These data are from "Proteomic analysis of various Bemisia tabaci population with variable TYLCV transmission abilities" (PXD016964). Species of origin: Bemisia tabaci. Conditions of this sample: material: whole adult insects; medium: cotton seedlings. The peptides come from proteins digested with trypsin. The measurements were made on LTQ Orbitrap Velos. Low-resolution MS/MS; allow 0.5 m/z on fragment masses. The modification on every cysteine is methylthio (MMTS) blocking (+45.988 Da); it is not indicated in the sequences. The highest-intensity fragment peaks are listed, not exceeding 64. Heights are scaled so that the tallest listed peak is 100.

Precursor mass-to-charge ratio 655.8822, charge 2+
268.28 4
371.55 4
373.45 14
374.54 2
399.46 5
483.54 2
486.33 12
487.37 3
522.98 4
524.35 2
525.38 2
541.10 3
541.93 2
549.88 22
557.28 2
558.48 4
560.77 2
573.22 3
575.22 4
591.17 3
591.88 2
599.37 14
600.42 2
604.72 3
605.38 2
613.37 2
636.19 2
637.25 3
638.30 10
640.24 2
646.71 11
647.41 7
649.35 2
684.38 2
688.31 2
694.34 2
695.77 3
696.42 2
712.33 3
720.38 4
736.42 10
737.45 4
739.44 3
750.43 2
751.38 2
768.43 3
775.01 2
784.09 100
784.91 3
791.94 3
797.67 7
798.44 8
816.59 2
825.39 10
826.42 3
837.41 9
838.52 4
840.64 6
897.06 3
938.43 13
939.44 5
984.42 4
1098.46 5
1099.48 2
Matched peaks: y3 (373.45) | y4 (486.33) | y5 (599.37) | y6 (736.42) | y7 (837.41) | y8 (984.42) | y9 (1098.46) | y9++ (549.88) | b5 (575.22) | b6 (712.33) | b7 (825.39) | b8 (938.43) | prec-H2O++ (646.71) | y3 iso1 (374.54) | y4 iso1 (487.37) | y5 iso1 (600.42) | y6 iso1 (737.45) | b7 iso1 (826.42) | y7 iso1 (838.52) | b8 iso1 (939.44) | y9 iso1 (1099.48)
Interpretation: LVNFTHLLPTR [high]
Chemical formula: C61H99N17O15 | Monoisotopic mass: 1309.7507 Da | Precursor mass error: -0.6 ppm | Share of listed intensity explained: 40% | Bonds covered: 7 of 10 | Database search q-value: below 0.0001 | Protein: Large ribosomal subunit protein eL27 (BEMITA_LOCUS6621, A0A9P0F335) | Location: 74-84